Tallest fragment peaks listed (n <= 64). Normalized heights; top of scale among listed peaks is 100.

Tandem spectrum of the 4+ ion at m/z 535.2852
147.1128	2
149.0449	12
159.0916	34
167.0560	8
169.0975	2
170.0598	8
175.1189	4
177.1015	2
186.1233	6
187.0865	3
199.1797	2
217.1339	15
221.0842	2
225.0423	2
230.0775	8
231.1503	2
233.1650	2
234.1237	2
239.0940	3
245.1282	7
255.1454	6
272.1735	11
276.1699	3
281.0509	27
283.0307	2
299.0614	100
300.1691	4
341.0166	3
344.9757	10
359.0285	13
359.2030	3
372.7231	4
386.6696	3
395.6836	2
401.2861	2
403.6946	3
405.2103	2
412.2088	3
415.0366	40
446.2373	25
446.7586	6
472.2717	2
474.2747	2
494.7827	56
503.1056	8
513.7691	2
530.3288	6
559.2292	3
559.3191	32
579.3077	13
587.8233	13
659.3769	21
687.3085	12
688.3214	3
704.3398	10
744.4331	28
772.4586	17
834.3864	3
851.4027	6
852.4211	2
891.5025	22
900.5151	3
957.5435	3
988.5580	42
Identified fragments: 175.1189: y1 | 272.1735: y2 | 359.2030: y3 | 446.2373: y4 | 559.3191: y5 | 744.4331: y6 | 372.7231: y6^2 | 891.5025: y7 | 988.5580: y8 | 494.7827: y8^2 | 587.8233: y9^2 | 276.1699: b2 | 405.2103: b3 | 704.3398: b6 | 851.4027: b7 | 255.1454: y2-17 | 579.3077: y9-17^2 | 687.3085: b6-17 | 834.3864: b7-17 | 217.1339: PF-28 internal | 245.1282: PF internal | 300.1691: LW internal | 159.0916: imm W
Ranking:
  FKEANNFLWPFK[Carbamidomethyl]LSSPR	90%
Modified residues: carbamidomethylation on K12; Molecular formula: C102H148N26O25; Error: +0.4 ppm; Intensity explained: 50%; Bond coverage: 13 of 16; Protein: Large ribosomal subunit protein uL30 (RPL7, P18124); Protein's organism: Homo sapiens; Measured neutral mass: 2137.112 Da; Order taken from the database: F1-K2, A4-N6

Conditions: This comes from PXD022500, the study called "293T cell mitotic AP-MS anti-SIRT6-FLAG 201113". This sample is of Homo sapiens origin. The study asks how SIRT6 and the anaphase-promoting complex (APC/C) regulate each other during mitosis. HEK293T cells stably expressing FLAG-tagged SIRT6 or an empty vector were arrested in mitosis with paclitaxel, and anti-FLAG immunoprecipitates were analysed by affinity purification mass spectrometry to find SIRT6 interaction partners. Protein cleavage by trypsin. Fragmentation: HCD; instrument: Q Exactive HF.